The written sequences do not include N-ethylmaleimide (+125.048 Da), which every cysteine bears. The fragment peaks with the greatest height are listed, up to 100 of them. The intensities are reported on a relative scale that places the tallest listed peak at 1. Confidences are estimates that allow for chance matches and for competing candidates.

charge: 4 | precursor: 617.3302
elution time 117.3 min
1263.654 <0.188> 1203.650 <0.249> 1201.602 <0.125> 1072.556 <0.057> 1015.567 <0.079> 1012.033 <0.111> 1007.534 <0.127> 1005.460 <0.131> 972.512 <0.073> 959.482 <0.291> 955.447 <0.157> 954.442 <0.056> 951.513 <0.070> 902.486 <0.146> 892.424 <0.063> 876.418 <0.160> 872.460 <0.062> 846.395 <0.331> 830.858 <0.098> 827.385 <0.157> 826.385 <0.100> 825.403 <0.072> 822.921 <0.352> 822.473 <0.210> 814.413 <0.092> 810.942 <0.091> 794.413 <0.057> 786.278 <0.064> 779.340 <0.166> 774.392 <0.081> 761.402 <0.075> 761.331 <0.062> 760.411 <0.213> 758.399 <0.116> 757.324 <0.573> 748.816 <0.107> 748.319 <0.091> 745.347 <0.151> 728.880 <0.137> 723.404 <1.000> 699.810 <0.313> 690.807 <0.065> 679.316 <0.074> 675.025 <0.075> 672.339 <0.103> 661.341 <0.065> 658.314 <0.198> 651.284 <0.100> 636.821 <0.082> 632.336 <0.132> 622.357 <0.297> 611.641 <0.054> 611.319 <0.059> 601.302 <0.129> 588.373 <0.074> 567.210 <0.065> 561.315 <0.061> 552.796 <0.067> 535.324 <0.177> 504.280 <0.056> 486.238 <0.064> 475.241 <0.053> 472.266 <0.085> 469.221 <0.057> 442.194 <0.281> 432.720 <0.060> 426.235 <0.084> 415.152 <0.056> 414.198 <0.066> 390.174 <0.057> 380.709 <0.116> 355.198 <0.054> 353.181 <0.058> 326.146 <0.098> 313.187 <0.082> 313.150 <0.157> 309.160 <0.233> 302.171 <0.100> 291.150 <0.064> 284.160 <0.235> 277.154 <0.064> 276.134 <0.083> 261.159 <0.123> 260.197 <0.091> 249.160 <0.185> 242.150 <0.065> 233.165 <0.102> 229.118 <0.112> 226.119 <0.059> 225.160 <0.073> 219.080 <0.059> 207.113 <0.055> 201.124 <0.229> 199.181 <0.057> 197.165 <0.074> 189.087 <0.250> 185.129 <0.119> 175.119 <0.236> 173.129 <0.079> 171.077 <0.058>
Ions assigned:
260.197  y2 +LK
535.324  y4 +FQ
622.357  y5 +S
723.404  y6 +T
822.473  y7 +V
951.513  y8 +E
1263.654  y11 +PTN
632.336  y11²⁺
1012.033  y18²⁺
675.025  y18³⁺
189.087  b2 +TS
302.171  b3 +I
552.796  b11²⁺
1203.650  b12 +V
758.399  b15²⁺ +PTN
822.921  b16²⁺ +E
872.460  b17²⁺ +V
171.077  b2-H2O
284.160  b3-H2O
355.198  b4-H2O
426.235  b5-H2O
814.413  b16-NH3²⁺
313.150  internal-PTN
313.187  internal-PSK
442.194  internal-PTNE
661.341  internal-PSKPNH
Best candidate: TSIAAPSKPNHVPTNEVTSFQLK
Probability: 0.99
Mods: none
Elemental formula: C109H176N30O35
Calculated mass: 2465.2914 Da
Precursor mass error: +0.1 ppm
Intensity explained: 36%
Backbone bonds with an ion: 11 of 22
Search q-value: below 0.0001
Measured neutral mass: 2465.292 Da
Residues whose order the peaks leave open: T1-S2, P6-H11, P13-N15, F20-Q21, L22-K23

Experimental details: Material from Drosophila melanogaster was analysed. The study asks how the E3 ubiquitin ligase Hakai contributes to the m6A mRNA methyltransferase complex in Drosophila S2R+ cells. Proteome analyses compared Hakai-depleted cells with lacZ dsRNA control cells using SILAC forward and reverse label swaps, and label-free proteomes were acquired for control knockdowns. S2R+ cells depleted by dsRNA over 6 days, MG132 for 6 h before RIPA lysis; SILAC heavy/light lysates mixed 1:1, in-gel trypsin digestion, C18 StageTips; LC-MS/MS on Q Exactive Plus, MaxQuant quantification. Recorded for this sample: strain: S2R+; material: cells; genotype: control knockdown (lacZ dsRNA). The digest was prepared with trypsin. Peptides were fragmented with HCD and the spectra were recorded on Q Exactive Plus.